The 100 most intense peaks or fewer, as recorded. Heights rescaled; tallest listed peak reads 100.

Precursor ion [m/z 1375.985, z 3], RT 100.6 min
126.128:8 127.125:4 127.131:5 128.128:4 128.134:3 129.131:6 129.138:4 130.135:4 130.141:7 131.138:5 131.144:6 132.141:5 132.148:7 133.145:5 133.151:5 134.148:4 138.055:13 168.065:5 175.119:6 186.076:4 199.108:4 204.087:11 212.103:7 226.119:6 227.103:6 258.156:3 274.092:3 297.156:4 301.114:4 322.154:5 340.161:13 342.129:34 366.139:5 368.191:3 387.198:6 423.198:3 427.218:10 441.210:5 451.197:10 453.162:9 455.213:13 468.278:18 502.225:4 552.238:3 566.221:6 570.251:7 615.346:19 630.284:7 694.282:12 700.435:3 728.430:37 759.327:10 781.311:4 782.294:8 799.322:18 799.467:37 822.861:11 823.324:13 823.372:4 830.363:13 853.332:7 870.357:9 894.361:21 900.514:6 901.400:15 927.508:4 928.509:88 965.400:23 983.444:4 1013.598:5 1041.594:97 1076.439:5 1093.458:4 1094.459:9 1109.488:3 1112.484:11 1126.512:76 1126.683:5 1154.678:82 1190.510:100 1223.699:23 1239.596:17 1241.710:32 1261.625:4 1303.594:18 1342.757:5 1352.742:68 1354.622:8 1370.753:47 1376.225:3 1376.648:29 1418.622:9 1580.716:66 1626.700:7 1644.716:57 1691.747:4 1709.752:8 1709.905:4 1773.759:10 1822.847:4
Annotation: 126.128 [reporter ion] | 127.125 [reporter ion] | 127.131 [reporter ion] | 128.128 [reporter ion] | 128.134 [reporter ion] | 129.131 [reporter ion] | 129.138 [reporter ion] | 130.135 [reporter ion] | 130.141 [reporter ion] | 131.138 [reporter ion] | 131.144 [reporter ion] | 132.141 [reporter ion] | 132.148 [reporter ion] | 133.145 [reporter ion] | 133.151 [reporter ion] | 134.148 [reporter ion] | 175.119 [y1] | 199.108 [internal EP-CO] | 212.103 [internal PN] | 226.119 [internal PQ] | 227.103 [internal EP] | 258.156 [y2-CH4SO] | 297.156 [internal PQA] | 301.114 [internal NDA] | 322.154 [y2] | 340.161 [internal PNQ] | 342.129 [internal PED] | 368.191 [internal PQAA] | 387.198 [y3-CH4SO] | 427.218 [internal LSEP] | 441.210 [internal PNQT] | 451.197 [y3] | 455.213 [internal PEDL] | 468.278 [b1] | 502.225 [y4-CH4SO] | 566.221 [y4] | 570.251 [internal PNQTE] | 615.346 [b2] | 630.284 [y5-CH4SO] | 694.282 [y5] | 700.435 [a3] | 728.430 [b3] | 759.327 [y6-CH4SO] | 799.467 [b4] | 822.861 [y14++] | 823.324 [y6] | 830.363 [y7-CH4SO] | 894.361 [y7] | 900.514 [a5] | 901.400 [y8-CH4SO] | 928.509 [b5] | 965.400 [y8] | 1013.598 [a6] | 1041.594 [b6] | 1076.439 [y9-NH3] | 1093.458 [y9] | 1126.512 [y10-CH4SO] | 1126.683 [a7] | 1154.678 [b7] | 1190.510 [y10] | 1223.699 [b8-H2O] | 1239.596 [y11-CH4SO] | 1241.710 [b8] | 1303.594 [y11] | 1342.757 [a9] | 1352.742 [b9-H2O] | 1354.622 [y12-CH4SO] | 1370.753 [b9] | 1418.622 [y12] | 1580.716 [y14-CH4SO] | 1626.700 [y14-H2O] | 1644.716 [y14] | 1709.752 [y15-CH4SO] | 1709.905 [b12] | 1773.759 [y15] | 1822.847 [y16-CH4SO]
Best hit: (tmtpro)-YFLAELLSEPNQTENDALEPEDLPQAAEQDEM(ox)R
Confidence in the match: 0.99
Other possibilities: none in contention
Modified residues: a TMTpro tag on the N-terminus and oxidation on M32
Formula: C171[13C]7H274N42[15N]2O66S
Matched intensity: 88%
Backbone bonds with an ion: 24 of 32
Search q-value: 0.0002
Protein match: Somatostatin (Sst, P60042)
Protein positions: 51-83

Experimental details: The sample under study is from Rattus norvegicus. Sample details: material: hippocampus; time: young adult (8 weeks old at start); tmt mix: ethanol gavage and water gavage rats; fraction: 21. The protein sample was treated with trypsin for digestion. These spectra were measured on Q Exactive HF.